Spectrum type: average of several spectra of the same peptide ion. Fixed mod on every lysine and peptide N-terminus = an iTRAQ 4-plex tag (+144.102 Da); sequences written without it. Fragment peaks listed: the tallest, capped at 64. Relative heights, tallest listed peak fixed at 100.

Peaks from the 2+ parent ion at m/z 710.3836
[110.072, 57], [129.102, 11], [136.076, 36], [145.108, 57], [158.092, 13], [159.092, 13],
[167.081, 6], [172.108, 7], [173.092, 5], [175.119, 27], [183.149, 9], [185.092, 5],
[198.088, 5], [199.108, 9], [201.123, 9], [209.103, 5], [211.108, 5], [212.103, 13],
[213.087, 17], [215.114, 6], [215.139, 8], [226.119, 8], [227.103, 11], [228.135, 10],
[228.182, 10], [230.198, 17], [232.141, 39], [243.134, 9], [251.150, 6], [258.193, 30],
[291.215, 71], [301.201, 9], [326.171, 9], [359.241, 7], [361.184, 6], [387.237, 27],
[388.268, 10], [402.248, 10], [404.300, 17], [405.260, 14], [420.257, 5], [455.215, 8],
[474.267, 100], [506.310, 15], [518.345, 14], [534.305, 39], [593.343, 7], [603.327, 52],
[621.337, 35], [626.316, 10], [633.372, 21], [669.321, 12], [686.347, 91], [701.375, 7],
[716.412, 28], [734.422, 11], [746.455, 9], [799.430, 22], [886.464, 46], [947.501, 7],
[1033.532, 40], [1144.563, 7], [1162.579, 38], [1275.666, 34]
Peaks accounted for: 175.119 -> y(1) +R | 232.141 -> y(2) +G | 361.184 -> y(3) +E | 474.267 -> y(4) +L | 686.347 -> y(6) +PD | 799.430 -> y(7) +L | 886.464 -> y(8) +S | 1033.532 -> y(9) +F | 1162.579 -> y(10) +E | 258.193 -> b(1) +I | 387.237 -> b(2) +E | 534.305 -> b(3) +F | 621.337 -> b(4) +S | 734.422 -> b(5) +L | 158.092 -> y(1)-NH3 | 215.114 -> y(2)-NH3 | 669.321 -> y(6)-NH3 | 1144.563 -> y(10)-H2O | 603.327 -> b(4)-H2O | 716.412 -> b(5)-H2O | 230.198 -> a(1) | 359.241 -> a(2) | 506.310 -> a(3) | 593.343 -> a(4) | 701.375 -> precursor-H2O++ | 185.092 -> int(PD-CO) | 201.123 -> int(SL) | 213.087 -> int(PD) | 215.139 -> int(LE-CO) | 243.134 -> int(LE) | 326.171 -> int(LPD) | 455.215 -> int(PDLE) | 145.108 -> whole tag
Peptide call: IEFSLPDLEGR
How sure: almost certain
PTMs: only the fixed ones
Calculated monoisotopic mass: 1418.7527 Da
Stretches of unproven order: P6-D7

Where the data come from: Organism of origin: Plasmodium falciparum. Fragmentation by HCD.